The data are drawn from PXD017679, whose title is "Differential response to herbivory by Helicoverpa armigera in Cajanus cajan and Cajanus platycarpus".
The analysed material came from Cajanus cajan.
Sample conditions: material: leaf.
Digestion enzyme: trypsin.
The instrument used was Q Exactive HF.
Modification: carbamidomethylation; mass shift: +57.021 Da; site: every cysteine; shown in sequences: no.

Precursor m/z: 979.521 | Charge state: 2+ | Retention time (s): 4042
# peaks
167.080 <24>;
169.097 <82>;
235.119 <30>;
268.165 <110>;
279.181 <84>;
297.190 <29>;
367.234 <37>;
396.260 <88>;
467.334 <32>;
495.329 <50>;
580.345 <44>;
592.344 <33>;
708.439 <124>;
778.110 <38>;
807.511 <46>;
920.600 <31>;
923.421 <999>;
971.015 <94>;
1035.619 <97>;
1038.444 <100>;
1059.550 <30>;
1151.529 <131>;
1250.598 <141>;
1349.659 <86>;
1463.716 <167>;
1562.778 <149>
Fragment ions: y9 923.421, y10 +D 1038.444, y11 +I 1151.529, y12 +V 1250.598, y13 +V 1349.659, y14 +N 1463.716, y15 +V 1562.778, b3 +KPA 297.190, b4 +V 396.260, b5 +V 495.329, b7 +NV 708.439, b8 +V 807.511, b9 +I 920.600, b10 +D 1035.619, b3-H2O 279.181, b6-NH3 592.344, a5 467.334, p-NH3 2+ 971.015, internal PA 169.097, internal PAV 268.165, internal PAVV 367.234, internal PAVVNV 580.345
Interpretation: KPAVVNVVIDPYAGSESGR
Match confidence: highly likely, 90%
Modified residues: none | Elemental formula: C86H140N24O28 | Calculated mass: 1957.0269 Da | Intensity explained: 96% | Cleavages seen: 8 of 18 | Organism: Cajanus cajan | Neutral mass: 1957.027 Da